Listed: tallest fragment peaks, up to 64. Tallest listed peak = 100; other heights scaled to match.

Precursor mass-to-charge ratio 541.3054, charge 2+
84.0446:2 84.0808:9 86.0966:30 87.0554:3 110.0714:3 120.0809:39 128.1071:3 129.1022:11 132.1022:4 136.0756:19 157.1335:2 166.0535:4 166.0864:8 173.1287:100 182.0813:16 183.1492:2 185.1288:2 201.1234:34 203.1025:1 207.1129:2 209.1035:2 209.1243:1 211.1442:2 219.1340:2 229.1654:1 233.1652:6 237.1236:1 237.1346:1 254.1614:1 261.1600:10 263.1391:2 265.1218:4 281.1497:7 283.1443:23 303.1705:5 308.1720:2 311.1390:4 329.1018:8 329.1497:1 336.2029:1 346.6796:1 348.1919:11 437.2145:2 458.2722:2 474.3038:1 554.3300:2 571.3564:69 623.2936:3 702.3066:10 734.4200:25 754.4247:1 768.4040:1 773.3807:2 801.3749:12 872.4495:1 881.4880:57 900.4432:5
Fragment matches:
132.1022 → y1 +L
219.1340 → y2 +S
474.3038 → y4 +RV
571.3564 → y5 +P
734.4200 → y6 +Y
881.4880 → y7 +F
201.1234 → b2 +SI
348.1919 → b3 +F
554.3300 → y5-17
173.1287 → a2
233.1652 → internal IF-28
254.1614 → internal PR
261.1600 → internal IF
283.1443 → internal FY-28
311.1390 → internal FY
86.0966 → immonium L/I
120.0809 → immonium F
136.0756 → immonium Y
Interpretation: SIFYPRVSL
P(correct): 0.99
Modified residues: none
Calculated mass: 1080.5968 Da
Precursor error: -0.5 ppm
Matched intensity: 75%
Backbone bonds with an ion: 6 of 8
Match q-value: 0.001
Source protein: Type-1 angiotensin II receptor-associated protein (AGTRAP, Q6RW13)
Taxon: Homo sapiens

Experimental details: Species in the dataset: Homo sapiens and Human immunodeficiency virus 1. The sample: strain: CD4.221-C*12:02; material: B lymphoblastoid cells; treatment: HIV-1 NL4-3 PolV472A infection; genotype: virus Pol V472A mutant; time: 3 days post infection; extract: HLA class I peptides (W6/32 immunoprecipitation); fraction: even fraction pool. No digest: the peptides were measured without adding a protease. Acquisition instrument: Q Exactive HF.